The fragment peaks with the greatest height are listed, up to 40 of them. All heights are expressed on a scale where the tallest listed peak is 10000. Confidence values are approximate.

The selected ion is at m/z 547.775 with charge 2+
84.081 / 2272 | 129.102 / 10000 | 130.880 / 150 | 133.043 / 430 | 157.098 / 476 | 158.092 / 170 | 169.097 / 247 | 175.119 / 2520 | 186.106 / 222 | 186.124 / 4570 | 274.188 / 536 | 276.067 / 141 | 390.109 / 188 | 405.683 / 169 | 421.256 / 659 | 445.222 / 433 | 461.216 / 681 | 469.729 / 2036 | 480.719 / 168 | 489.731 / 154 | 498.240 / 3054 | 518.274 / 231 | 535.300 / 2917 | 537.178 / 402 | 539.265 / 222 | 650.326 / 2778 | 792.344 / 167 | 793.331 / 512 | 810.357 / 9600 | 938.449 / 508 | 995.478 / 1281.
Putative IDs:
#1 VGKC[Carbamidomethyl]DNFVR [0.99]
Elemental formula: C46H75N15O14S
Backbone bonds with an ion: 8 of 8
From protein: Uncharacterized protein (DPMN_026950, A0A9D4RET4)
Location: 19-27
Taxon: Dreissena polymorpha
Peak annotations: 129.102 = a(2), 810.357 = y(6), 186.124 = GK internal, 498.240 = y(8)²⁺, 535.300 = y(4), 650.326 = y(5), 175.119 = y(1), 84.081 = immonium K-NH3, 469.729 = y(7)²⁺, 995.478 = y(8), 461.216 = y(7)-NH3²⁺, 421.256 = y(3), 274.188 = y(2), 793.331 = y(6)-NH3, 938.449 = y(7), 157.098 = b(2), 445.222 = b(4), 133.043 = immonium C(cam), 537.178 = C[Carbamidomethyl]DNF internal, 518.274 = y(4)-NH3, 539.265 = prec-NH3²⁺, 390.109 = C[Carbamidomethyl]DN internal, 158.092 = y(1)-NH3, 405.683 = y(6)²⁺, 792.344 = y(6)-H2O, 489.731 = y(8)-NH3²⁺, 276.067 = C[Carbamidomethyl]D internal

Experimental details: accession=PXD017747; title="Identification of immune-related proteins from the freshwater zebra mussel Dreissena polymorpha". organism=Dreissena polymorpha. The proteins underwent trypsin digestion. Spectra from Q Exactive HF.